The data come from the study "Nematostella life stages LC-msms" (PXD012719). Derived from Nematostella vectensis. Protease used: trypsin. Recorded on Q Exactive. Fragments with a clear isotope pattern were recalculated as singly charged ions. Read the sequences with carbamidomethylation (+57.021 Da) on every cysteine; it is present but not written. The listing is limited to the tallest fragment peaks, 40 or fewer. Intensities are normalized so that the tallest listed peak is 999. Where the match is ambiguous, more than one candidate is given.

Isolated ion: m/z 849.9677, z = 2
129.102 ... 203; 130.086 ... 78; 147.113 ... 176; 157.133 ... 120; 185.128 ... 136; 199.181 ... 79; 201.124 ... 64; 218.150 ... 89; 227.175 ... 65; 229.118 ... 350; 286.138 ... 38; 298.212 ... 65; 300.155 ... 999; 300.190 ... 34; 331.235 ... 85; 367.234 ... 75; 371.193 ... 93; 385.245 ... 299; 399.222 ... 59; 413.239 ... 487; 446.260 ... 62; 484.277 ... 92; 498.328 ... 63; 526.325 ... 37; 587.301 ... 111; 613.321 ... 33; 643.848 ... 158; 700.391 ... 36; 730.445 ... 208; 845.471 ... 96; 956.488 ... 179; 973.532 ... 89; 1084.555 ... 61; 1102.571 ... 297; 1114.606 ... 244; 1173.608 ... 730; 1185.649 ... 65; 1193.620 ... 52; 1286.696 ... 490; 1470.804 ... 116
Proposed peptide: LDAIIAEQDGKVDLAK
Confidence: 99%
Molecular formula: C74H127N19O26; Calculated mass: 1697.9200 Da; Share of listed intensity explained: 85%; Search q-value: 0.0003; Protein match: Thioredoxin domain-containing protein (NEMVEDRAFT_v1g79012, A7REX0); Location: 39-54; Residues the ladder does not order: L1-D2, G10-V12
Fragment assignments: 300.155 b3; 1173.608 y11; 1286.696 y12; 413.239 b4; 229.118 b2; 385.245 a4; 1102.571 y10; 730.445 y7; 129.102 y1-H2O; 147.113 y1; 643.848 y12++; 185.128 int. AI; 157.133 int. AI-CO; 1470.804 y14; 845.471 y8; 973.532 y9; 218.150 y2; 331.235 y3; 199.181 int. II-CO; 130.086 y1-NH3; 298.212 int. AII; 227.175 int. II; 201.124 a2; 498.328 a5; 446.260 y4; 1084.555 y10-H2O; 399.222 int. VDLA; 526.325 b5; 700.391 y13++